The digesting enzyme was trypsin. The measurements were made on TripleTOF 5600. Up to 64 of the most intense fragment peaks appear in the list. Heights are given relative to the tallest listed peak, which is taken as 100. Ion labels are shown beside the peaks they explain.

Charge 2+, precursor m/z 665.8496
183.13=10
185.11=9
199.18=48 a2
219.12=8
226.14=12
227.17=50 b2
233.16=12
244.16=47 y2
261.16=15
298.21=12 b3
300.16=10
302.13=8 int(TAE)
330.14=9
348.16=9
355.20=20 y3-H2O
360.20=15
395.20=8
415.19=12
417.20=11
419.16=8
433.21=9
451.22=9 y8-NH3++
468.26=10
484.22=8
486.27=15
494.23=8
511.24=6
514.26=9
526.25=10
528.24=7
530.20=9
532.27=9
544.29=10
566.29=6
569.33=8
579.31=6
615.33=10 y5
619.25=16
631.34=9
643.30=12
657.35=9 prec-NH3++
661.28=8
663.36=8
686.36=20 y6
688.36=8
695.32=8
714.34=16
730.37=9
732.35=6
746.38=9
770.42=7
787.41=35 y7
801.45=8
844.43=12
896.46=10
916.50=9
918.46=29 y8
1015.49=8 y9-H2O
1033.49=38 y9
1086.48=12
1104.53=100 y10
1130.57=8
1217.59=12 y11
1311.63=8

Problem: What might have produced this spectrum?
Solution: LLADMTAELEPK
Confidence in the match: 99%

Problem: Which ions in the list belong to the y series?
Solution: y2, y5, y6, y7, y8, y9, y10 and y11.